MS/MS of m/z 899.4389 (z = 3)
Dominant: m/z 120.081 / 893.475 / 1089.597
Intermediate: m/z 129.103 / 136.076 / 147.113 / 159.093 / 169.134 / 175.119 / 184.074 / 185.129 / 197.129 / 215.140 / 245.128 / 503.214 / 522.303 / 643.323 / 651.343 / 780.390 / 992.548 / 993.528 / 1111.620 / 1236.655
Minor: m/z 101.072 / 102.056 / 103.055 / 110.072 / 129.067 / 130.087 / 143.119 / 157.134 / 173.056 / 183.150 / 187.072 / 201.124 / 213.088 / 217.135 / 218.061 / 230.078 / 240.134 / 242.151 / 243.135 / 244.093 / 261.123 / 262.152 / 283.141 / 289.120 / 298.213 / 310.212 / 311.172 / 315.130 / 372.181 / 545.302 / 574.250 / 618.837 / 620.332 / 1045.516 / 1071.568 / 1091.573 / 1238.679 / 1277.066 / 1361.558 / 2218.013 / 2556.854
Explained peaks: y1 175.12 | y2 262.15 | y4 522.30 | y5 651.34 | y6 780.39 | y7 893.48 | y8 992.55 | y9 1089.60 | y9^2+ 545.30 | y10 1236.66 | y10^2+ 618.84 | b2 185.13 | b3 242.15 | b6 643.32 | y2-NH3 245.13 | a2 157.13 | internal AG 129.07 | internal PV-CO 169.13 | internal GD 173.06 | internal EG 187.07 | internal PV 197.13 | internal LE-CO 215.14 | internal GC(cam) 218.06 | internal GDG 230.08 | internal LE 243.14 | internal PVL 310.21 | imm(Q) 101.07 | imm(E) 102.06 | imm(F) 120.08
Likeliest peptide: LAGC(cam)LQSC(cam)LEGDGVFPVLEELFSR
Estimated probability: 99%
Mods: carbamidomethylation on C4 and carbamidomethylation on C8; Chemical formula: C118H186N30O38S2; Mass error: -1.4 ppm; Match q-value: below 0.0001; Residues the ladder does not order: L1-A2, C4-Q6, S7-V14, L21-F22

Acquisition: This sample is of Neurospora crassa origin. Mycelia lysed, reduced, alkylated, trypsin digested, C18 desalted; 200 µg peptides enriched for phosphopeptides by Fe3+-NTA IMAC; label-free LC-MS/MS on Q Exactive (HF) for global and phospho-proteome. Sample conditions: strain: FGSC 2489; genotype: wild type; medium: Vogel's salts, pre-grown on 2% sucrose; treatment: cellobiose; dose: 0.5%; time: 2 minute. Protein cleavage by trypsin.